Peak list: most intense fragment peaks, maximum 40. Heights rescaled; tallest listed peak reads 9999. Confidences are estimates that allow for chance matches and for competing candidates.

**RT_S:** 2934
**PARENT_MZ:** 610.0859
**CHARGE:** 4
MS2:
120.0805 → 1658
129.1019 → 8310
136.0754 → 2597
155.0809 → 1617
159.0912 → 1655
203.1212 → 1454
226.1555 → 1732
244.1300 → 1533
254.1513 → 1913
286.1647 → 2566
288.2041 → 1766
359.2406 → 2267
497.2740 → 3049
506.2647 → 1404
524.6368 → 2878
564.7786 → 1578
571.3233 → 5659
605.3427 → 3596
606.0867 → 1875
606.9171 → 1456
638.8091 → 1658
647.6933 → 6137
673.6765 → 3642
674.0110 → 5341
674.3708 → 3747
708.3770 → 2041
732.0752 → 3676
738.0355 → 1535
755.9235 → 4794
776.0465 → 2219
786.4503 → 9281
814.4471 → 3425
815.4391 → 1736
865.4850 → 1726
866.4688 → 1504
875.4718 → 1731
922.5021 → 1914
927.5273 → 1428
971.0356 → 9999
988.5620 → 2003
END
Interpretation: KDPGVPNSAPFKEALLREAELR
Confidence: highly likely
Calculated mass: 2436.3125 Da
Explained intensity: 44%
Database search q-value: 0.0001
Protein: Guanine nucleotide-binding protein-like 3 (GNL3, Q9BVP2)
Taxon: Homo sapiens
Marked peaks: 120.08 Imm-F; 155.08 internal-PG; 244.13 b2; 254.15 internal-PGV; 288.20 y2; 497.27 b5; 524.64 y13^3; 647.69 y17^3; 674.37 b19^3; 708.38 b7; 732.08 y20^3; 786.45 y13^2; 865.49 y15^2; 922.50 y16^2; 971.04 y17^2

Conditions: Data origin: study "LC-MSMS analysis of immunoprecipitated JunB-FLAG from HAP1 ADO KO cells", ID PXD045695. The sample comes from Homo sapiens. The sample: strain: HAP1; material: cells; genotype: ADO knockout, transfected with JUNB-FLAG plasmid; health: chronic myelogenous leukemia derived cell line; treatment: non-targeting control siRNA; dose: 25 nM siRNA; medium: IMDM; extract: JUNB-FLAG immunoprecipitation (Flag-Trap), Arg-C digest. Tandem mass spectra were obtained on Orbitrap Eclipse by means of HCD fragmentation.